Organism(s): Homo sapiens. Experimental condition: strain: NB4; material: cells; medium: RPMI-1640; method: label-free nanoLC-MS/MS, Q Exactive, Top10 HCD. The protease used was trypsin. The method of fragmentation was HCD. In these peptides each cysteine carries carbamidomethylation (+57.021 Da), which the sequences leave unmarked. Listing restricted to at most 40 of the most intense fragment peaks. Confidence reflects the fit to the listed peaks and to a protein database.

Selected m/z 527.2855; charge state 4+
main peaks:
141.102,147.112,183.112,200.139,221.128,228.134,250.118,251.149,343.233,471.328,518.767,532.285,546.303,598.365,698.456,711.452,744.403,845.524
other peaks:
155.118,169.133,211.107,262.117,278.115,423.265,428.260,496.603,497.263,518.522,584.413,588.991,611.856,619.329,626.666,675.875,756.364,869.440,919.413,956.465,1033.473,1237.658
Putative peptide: NLNYLHLDYNFNLKPVK with an M+1 precursor [0.90]
Formula: C99H149N25O26 | Intensity explained: 58% | Bond coverage: 10 of 16 | Taxon: Homo sapiens
Marked peaks: 147.112 = y1, 200.139 = a2, 211.107 = b2-NH3, 228.134 = b2, 250.118 = int NY-CO, 251.149 = int LH, 262.117 = int NF, 278.115 = int NY, 343.233 = y3, 423.265 = y7^2, 471.328 = y4, 496.603 = y12^3, 584.413 = y5, 619.329 = y10^2, 626.666 = y15^3, 675.875 = y11^2, 698.456 = y6, 744.403 = y12^2, 845.524 = y7, 1237.658 = y10